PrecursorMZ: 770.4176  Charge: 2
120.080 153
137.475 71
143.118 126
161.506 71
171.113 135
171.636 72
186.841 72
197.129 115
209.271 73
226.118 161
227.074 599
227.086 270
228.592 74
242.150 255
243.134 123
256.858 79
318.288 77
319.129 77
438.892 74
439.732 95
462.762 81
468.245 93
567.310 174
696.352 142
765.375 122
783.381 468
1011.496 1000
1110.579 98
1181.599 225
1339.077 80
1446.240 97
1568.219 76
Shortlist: {"[+304.2071]-FDESIDVAVQL": 0.99}
Modified residues: a TMTpro tag on the N-terminus; Formula: C63[13C]7H111N13[15N]2O23; Monoisotopic mass: 1538.8153 Da; Mass error: +3.5 ppm; Cleavages seen: 5 of 10; Observed mass: 1538.821 Da; Peptide ends: one end was not made by the enzyme
Labelled peaks: 567.310 b2 +[+304.2071]-FD; 696.352 b3 +E; 783.381 b4 +S; 1011.496 b6 +ID; 1181.599 b8 +VA; 242.150 y2-H2O; 243.134 y2-NH3; 765.375 b4-H2O; 143.118 internal-VA-CO; 171.113 internal-VA; 120.080 immonium F

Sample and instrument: Protein cleavage by trypsin. Which instrument? Orbitrap Exploris 480. Multiply charged fragments may be listed at their singly charged m/z, since the data were charge-deconvoluted.